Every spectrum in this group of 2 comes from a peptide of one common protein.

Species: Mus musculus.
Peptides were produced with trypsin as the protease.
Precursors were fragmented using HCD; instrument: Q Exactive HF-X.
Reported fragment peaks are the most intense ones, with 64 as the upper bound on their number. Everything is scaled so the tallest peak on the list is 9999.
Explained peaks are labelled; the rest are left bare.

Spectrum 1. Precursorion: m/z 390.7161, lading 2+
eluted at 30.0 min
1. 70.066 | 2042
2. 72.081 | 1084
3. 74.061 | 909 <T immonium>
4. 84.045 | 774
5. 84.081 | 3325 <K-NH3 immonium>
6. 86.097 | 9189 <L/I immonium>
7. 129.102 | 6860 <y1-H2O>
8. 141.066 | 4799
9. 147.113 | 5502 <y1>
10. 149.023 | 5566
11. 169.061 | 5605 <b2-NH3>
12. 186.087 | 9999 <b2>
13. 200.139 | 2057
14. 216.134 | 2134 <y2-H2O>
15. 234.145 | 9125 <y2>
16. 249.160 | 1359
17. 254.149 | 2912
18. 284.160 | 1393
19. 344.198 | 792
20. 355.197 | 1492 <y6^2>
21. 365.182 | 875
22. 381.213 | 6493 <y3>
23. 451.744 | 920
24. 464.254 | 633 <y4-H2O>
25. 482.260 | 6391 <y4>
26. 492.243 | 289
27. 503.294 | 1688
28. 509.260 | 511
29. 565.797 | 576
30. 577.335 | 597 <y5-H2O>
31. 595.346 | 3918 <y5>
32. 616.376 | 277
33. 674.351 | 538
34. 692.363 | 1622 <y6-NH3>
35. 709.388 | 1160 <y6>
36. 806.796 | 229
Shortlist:
1. ANLTFSK (0.99)

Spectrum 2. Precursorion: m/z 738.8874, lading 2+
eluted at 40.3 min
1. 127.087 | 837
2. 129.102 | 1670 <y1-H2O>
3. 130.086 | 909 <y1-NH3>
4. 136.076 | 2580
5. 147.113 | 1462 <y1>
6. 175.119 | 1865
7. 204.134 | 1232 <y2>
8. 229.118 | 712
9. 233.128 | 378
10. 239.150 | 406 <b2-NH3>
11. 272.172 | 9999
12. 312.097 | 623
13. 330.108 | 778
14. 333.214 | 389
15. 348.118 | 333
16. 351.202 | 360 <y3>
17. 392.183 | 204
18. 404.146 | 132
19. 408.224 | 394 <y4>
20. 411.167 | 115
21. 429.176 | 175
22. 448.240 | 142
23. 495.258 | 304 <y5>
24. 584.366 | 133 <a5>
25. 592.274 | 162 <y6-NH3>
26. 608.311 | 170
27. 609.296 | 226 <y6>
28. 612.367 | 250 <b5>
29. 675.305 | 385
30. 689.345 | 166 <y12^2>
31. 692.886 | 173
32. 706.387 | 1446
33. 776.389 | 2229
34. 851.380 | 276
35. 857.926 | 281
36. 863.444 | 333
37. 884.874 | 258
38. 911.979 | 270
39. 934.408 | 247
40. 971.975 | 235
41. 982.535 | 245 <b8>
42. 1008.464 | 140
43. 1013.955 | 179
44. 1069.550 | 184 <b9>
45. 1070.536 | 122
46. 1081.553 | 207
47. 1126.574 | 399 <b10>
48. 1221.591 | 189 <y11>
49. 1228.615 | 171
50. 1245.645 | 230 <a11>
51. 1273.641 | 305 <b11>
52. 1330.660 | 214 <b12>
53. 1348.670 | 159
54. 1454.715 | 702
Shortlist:
1. VRWGIQQNSGFGK (0.99)

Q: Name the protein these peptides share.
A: UAP56-interacting factor (Fyttd1, Q91Z49).

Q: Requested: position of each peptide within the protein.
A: VRWGIQQNSGFGK (69-81), ANLTFSK (302-308).

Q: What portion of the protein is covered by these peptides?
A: They cover 6% of the protein, 20 of its 317 residues.